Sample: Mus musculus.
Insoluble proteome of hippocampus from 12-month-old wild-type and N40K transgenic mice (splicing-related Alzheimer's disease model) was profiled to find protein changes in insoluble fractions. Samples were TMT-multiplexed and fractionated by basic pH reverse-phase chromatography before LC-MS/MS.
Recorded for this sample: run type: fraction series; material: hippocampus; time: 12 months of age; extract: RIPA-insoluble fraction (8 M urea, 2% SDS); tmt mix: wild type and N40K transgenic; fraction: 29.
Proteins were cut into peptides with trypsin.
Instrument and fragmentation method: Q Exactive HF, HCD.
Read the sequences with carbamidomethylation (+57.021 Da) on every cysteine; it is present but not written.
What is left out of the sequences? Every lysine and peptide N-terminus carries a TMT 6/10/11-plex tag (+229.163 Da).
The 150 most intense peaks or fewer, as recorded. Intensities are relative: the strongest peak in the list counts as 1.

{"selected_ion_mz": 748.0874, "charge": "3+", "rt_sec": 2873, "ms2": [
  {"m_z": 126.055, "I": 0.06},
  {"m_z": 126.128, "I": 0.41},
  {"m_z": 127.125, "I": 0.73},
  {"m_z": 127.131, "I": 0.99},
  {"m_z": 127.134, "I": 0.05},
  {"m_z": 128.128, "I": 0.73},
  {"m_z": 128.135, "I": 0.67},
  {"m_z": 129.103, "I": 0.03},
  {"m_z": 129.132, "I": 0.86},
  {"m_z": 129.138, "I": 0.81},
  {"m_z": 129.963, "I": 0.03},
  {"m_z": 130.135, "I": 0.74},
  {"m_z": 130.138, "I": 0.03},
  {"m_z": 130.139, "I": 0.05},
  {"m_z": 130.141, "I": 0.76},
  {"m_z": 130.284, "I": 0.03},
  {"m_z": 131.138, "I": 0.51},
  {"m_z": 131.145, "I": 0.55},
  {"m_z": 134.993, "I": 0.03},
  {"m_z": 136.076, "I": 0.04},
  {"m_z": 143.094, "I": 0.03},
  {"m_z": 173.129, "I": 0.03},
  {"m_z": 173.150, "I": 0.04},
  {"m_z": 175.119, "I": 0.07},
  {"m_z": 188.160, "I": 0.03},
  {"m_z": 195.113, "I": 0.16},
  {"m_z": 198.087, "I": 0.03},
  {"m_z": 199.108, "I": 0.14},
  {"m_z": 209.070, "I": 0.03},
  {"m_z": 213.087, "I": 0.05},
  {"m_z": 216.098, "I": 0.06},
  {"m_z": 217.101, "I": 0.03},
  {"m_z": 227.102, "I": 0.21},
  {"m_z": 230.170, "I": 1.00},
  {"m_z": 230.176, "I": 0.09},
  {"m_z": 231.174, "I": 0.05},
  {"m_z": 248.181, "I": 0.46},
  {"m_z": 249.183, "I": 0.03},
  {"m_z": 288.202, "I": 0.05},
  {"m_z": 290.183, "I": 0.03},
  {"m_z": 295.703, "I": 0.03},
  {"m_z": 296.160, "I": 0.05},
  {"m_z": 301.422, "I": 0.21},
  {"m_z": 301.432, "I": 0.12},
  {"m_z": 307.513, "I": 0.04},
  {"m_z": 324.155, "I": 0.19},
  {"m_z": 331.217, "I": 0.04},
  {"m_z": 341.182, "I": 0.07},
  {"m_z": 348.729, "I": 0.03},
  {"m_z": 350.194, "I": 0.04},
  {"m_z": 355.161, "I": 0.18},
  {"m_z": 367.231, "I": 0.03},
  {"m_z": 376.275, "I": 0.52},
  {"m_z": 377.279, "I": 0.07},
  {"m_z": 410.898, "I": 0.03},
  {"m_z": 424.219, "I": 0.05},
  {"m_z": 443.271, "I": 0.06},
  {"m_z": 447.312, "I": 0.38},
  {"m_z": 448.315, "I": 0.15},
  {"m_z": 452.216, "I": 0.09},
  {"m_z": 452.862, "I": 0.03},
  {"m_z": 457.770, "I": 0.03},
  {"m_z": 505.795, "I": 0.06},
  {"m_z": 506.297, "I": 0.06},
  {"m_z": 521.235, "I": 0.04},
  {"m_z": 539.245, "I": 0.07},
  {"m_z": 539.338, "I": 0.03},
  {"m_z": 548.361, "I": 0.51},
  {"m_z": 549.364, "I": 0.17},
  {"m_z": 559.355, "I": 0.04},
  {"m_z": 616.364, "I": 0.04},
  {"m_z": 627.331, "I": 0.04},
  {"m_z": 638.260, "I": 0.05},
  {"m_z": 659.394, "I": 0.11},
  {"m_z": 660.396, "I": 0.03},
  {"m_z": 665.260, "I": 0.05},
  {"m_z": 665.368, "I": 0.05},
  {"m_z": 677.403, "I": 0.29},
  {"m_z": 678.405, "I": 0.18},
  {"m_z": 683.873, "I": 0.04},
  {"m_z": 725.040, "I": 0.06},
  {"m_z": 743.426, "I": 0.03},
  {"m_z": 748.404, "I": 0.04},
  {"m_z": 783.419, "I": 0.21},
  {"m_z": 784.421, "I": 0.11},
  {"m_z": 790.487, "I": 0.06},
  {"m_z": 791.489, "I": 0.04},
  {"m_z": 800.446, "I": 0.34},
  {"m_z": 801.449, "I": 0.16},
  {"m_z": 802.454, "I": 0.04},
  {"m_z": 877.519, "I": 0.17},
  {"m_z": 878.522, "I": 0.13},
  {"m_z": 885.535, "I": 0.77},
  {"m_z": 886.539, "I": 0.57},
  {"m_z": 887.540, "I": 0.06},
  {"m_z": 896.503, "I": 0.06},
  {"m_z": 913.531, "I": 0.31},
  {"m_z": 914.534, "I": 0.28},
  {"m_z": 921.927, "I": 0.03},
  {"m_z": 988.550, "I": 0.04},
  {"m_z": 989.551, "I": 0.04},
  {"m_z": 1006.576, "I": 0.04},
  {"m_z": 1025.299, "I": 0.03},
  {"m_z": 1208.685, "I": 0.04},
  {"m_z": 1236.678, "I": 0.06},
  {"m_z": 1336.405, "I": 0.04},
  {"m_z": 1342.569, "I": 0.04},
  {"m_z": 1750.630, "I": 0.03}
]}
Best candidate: EREVGIPPEQSLETAK via the M+1 peak
Probability correct: 0.55
Not ruled out: EREVGIPPEQ(+0.98)SLETAK [0.35]
Deamidation and a 13C precursor both add about 1 Da.
Protein match: Actin-related protein 3B (Actr3b, Q641P0); Position in protein: 210-225; Measured neutral mass: 2241.240 Da (M+1 peak)
Annotation, taking the likeliest candidate: 126.128 reporter ion | 127.125 reporter ion | 127.131 reporter ion | 127.134 reporter ion | 128.128 reporter ion | 128.135 reporter ion | 129.132 reporter ion | 129.138 reporter ion | 130.135 reporter ion | 130.138 reporter ion | 130.139 reporter ion | 130.141 reporter ion | 131.138 reporter ion | 131.145 reporter ion | 230.170 cleaved tag | 231.174 cleaved tag iso1 | 324.155 int. PPE | 331.217 a1 | 355.161 int. PEQ | 376.275 y1 | 377.279 y1 iso1 | 447.312 y2 | 448.315 y2 iso1 | 452.216 int. PPEQ | 505.795 b7^2 | 506.297 b7^2 iso1 | 539.245 int. PPEQS | 548.361 y3 | 549.364 y3 iso1 | 616.364 a3 | 627.331 b3-17 | 659.394 y4-18 | 660.396 y4-18 iso1 | 677.403 y4 | 678.405 y4 iso1 | 743.426 b4 | 783.419 b5-17 | 784.421 b5-17 iso1 | 790.487 y5 | 791.489 y5 iso1 | 800.446 b5 | 801.449 b5 iso1 | 802.454 b5 iso2 | 877.519 y6 | 878.522 y6 iso1 | 885.535 a6 | 886.539 a6 iso1 | 887.540 a6 iso2 | 896.503 b6-17 | 913.531 b6 | 914.534 b6 iso1 | 988.550 y7-17 | 989.551 y7-17 iso1 | 1208.685 a9 | 1236.678 b9